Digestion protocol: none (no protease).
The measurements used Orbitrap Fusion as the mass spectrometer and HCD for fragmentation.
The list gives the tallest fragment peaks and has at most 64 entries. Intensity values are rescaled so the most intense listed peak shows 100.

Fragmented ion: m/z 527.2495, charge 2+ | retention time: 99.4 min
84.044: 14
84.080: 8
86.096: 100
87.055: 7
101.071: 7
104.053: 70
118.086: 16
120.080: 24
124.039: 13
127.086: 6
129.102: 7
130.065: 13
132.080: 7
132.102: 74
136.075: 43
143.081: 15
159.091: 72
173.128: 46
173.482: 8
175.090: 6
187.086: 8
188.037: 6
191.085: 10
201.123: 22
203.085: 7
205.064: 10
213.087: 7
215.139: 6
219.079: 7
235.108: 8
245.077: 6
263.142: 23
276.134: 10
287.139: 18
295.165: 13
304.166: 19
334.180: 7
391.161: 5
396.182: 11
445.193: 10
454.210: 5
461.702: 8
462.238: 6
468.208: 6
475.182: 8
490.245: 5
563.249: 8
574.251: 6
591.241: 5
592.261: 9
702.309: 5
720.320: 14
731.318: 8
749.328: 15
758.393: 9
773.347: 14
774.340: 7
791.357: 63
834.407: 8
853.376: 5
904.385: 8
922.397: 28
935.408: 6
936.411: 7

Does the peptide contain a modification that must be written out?
No.

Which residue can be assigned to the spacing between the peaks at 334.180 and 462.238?
For a gap of 128.058, the match is glutamine (Q), with residue mass 128.059.

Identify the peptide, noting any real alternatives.
SLEDFQAML
Assignment confidence: 0.99

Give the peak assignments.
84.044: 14 Imm-E-H2O
84.080: 8 ?
86.096: 100 Imm-L/I
87.055: 7 ?
101.071: 7 Imm-Q
104.053: 70 Imm-M
118.086: 16 ?
120.080: 24 Imm-F
124.039: 13 ?
127.086: 6 ?
129.102: 7 ?
130.065: 13 ?
132.080: 7 ?
132.102: 74 y1
136.075: 43 ?
143.081: 15 ?
159.091: 72 ?
173.128: 46 a2
173.482: 8 ?
175.090: 6 int. AM-CO
187.086: 8 ?
188.037: 6 ?
191.085: 10 ?
201.123: 22 b2
203.085: 7 int. AM
205.064: 10 ?
213.087: 7 ?
215.139: 6 ?
219.079: 7 ?
235.108: 8 ?
245.077: 6 int. ED
263.142: 23 y2
276.134: 10 int. FQ
287.139: 18 ?
295.165: 13 ?
304.166: 19 ?
334.180: 7 y3
391.161: 5 int. DFQ
396.182: 11 ?
445.193: 10 b4
454.210: 5 ?
461.702: 8 ?
462.238: 6 y4
468.208: 6 ?
475.182: 8 ?
490.245: 5 ?
563.249: 8 ?
574.251: 6 b5-H2O
591.241: 5 ?
592.261: 9 b5
702.309: 5 b6-H2O
720.320: 14 b6
731.318: 8 ?
749.328: 15 ?
758.393: 9 ?
773.347: 14 b7-H2O
774.340: 7 ?
791.357: 63 b7
834.407: 8 ?
853.376: 5 y7
904.385: 8 b8-H2O
922.397: 28 b8
935.408: 6 ?
936.411: 7 ?

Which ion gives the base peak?
The annotation at m/z 86.096 is Imm-L/I, which stands for the immonium ion of leucine or isoleucine.

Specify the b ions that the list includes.
b2, b4, b5, b6, b7 and b8.

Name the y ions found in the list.
y1, y2, y3, y4 and y7.